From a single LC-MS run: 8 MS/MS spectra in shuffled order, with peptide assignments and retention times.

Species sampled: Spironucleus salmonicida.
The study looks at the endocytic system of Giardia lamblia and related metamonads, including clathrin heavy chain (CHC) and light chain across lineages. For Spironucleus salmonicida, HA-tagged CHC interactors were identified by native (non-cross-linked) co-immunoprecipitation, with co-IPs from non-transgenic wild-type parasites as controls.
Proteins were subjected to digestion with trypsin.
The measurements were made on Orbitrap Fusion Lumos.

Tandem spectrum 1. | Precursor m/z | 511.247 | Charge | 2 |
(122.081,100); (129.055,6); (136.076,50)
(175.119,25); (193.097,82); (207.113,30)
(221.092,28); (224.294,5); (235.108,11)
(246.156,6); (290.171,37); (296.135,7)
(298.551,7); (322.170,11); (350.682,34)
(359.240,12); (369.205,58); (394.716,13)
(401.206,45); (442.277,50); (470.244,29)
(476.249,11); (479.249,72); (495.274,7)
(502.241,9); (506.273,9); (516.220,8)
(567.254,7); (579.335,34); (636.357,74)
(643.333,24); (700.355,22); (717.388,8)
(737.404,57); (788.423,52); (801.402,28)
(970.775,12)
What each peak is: a2 193.097, y6-CH4SO 636.357, parent-CH4SO²⁺ 479.249, y7-CH4SO²⁺ 369.205, y7-CH4SO 737.404, immonium Y 136.076, y4-CH4SO 442.277, y7²⁺ 401.206, y5-CH4SO²⁺ 290.171, y5-CH4SO 579.335, y6²⁺ 350.682, y7 801.402, b2 221.092, y1 175.119, y5 643.333, y6 700.355, y3 359.240, y5²⁺ 322.170, y4 506.273, parent-H2O²⁺ 502.241, b5 516.220, internal TGH 296.135, y2 246.156
Best hit: GYTGHM[Oxidation]IAR (firm, 99%)
tR = 13.8 min

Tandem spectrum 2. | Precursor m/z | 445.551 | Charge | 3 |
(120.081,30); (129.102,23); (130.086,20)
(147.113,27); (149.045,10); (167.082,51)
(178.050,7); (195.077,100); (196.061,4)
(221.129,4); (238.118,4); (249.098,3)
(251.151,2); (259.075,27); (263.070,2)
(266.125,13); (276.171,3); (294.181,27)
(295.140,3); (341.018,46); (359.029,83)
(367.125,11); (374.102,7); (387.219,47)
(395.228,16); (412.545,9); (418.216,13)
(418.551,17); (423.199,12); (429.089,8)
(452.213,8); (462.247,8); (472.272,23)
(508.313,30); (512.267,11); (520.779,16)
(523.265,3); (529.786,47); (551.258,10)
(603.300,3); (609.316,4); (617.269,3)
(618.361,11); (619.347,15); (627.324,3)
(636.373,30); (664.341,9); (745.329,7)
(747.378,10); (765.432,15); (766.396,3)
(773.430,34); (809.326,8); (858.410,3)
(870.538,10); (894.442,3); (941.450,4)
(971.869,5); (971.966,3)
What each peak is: y6²⁺ 387.219, y9²⁺ 529.786, y6 773.430, immonium F 120.081, y5 636.373, y4 508.313, b2-H2O 259.075, y1 147.113, y2 294.181, y8²⁺ 472.272, y1-H2O 129.102, y1-NH3 130.086, y3 395.228, y9-H2O²⁺ 520.779, y5-NH3 619.347, internal HQ 266.125, internal DGIH 423.199, y5-H2O 618.361, b7-H2O 809.326, b3-H2O 374.102, y2-H2O 276.171, y10²⁺ 603.300, internal IH 251.151, internal M[Oxidation]D 263.070
Best hit: EM[Oxidation]DGIHQLTFK (firm, 99%)
tR = 22.2 min

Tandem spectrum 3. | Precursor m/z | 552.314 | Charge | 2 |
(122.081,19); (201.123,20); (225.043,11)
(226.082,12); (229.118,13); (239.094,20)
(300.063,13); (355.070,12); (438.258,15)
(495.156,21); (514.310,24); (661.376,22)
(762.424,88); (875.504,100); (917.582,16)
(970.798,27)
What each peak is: y7 875.504, y6 762.424, y4 514.310, y5 661.376, a2 201.123, y7²⁺ 438.258, b2 229.118
Best hit: VEITFPNKR (firm, 99%)
tR = 21.4 min

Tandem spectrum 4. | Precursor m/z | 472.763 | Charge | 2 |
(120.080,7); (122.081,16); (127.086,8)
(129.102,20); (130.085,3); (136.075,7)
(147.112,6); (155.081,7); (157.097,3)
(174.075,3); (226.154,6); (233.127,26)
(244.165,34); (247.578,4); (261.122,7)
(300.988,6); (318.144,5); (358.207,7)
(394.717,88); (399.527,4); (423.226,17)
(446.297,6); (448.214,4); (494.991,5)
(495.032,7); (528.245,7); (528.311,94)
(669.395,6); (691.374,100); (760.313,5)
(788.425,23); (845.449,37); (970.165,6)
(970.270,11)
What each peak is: y6 691.374, y5 528.311, y7²⁺ 394.717, y8 845.449, y2 244.165, internal PY-CO 233.127, y7 788.425, a2 129.102, y8²⁺ 423.226, internal GP-CO 127.086, internal GP 155.081, immonium Y 136.075, internal PY 261.122, y3 358.207, y1 147.112, a3 226.154, internal GPY 318.144, internal YGLN 448.214, b2 157.097, y1-NH3 130.085
Best hit: VGPYGLNPK (firm, 99%)
tR = 20.3 min

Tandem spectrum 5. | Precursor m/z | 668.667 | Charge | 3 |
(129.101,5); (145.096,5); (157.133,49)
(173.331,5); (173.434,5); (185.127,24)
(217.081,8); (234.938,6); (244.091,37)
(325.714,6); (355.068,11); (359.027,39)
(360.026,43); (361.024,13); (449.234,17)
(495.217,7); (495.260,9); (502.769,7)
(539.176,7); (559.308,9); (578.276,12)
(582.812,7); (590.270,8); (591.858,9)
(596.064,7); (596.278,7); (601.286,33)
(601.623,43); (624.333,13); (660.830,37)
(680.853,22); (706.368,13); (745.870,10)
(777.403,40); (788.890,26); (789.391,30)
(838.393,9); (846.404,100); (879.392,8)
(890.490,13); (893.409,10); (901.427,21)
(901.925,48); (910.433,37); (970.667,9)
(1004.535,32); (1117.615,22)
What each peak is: y15²⁺ 846.404, a2 157.133, y16-NH3²⁺ 901.925, y7 777.403, internal QD 244.091, y16²⁺ 910.433, y9 1004.535, y14²⁺ M+1 789.391, y14²⁺ 788.890, b2 185.127, y12²⁺ 680.853, y10 1117.615, y16-H2O²⁺ 901.427, y4 449.234, y6 706.368, y8 890.490, y5 578.276, y10²⁺ 559.308, internal SE 217.081, y9²⁺ 502.769, y1-H2O 129.101
Best hit: ALQDSENELNIAKETNSK (firm, 99%)
tR = 20.8 min

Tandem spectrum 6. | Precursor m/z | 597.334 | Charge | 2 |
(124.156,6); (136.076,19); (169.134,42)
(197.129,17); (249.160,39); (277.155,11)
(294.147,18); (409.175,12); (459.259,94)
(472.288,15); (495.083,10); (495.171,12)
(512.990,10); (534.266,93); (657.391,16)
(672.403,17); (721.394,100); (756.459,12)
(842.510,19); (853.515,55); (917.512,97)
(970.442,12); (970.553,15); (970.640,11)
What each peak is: y6 721.394, y8 917.512, y8²⁺ 459.259, y8-CH4SO 853.515, internal PV-CO 169.134, a2 249.160, immonium Y 136.076, y2 294.147, internal PV 197.129, b6 657.391, y3 409.175, y7-CH4SO 756.459, b2 277.155
Best hit: YLPVALKDM[Oxidation]K (firm, 99%)
tR = 21.4 min

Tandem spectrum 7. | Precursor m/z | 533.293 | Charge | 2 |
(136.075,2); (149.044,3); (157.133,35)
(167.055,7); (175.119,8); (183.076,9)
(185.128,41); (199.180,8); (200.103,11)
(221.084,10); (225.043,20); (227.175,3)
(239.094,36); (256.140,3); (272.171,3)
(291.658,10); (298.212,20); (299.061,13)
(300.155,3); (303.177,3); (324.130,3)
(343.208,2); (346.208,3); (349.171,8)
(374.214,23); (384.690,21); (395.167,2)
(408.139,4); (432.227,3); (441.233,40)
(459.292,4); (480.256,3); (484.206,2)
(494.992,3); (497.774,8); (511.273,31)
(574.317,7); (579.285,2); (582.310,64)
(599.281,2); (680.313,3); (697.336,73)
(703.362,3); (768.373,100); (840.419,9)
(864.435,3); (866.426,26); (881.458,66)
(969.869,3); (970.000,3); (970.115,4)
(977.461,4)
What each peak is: y7 768.373, y6 697.336, y8 881.458, y5 582.310, b2 185.128, y8²⁺ 441.233, a2 157.133, y4 511.273, y3 374.214, y7²⁺ 384.690, b3 298.212, y5²⁺ 291.658, y6²⁺ 349.171, y1 175.119, y9²⁺ 497.774, internal LL-CO 199.180, internal LAD 300.155, y2 303.177, internal LL 227.175, y8-NH3 864.435, y8-H2O²⁺ 432.227, y6-NH3 680.313, internal DAH 324.130, internal ADAH 395.167
Best hit: ALLADAHAQR (firm, 99%)
Apparently also in the isolation window: AQYEDIAQK/2 at m/z 533.26, with b2 200.103, y3 346.208, y4 459.292, y5 574.317, y6 703.362, y7 866.426
tR = 16.7 min

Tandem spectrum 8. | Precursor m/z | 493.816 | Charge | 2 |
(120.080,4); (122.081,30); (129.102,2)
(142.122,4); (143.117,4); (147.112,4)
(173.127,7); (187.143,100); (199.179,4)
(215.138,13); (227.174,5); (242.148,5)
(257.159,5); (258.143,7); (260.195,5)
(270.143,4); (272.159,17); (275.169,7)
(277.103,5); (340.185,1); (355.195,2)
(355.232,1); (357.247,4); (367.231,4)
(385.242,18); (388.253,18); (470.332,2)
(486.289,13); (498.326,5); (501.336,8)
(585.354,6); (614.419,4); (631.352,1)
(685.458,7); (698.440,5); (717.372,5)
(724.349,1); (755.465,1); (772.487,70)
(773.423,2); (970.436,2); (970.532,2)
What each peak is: a2 187.143, y7 772.487, y3 388.253, internal ISAL 385.242, internal ISA 272.159, b5 486.289, b2 215.138, y4 501.336, y2-NH3 258.143, y6 685.458, y2 275.169, internal LQ 242.148, y2-H2O 257.159, internal LI 227.174, y5 614.419, y1 147.112, internal LI-CO 199.179, y1-H2O 129.102, b4-H2O 355.195, internal ILQ 355.232, y7-NH3 755.465
Best hit: TISALILQK (firm, 99%)
tR = 26.9 min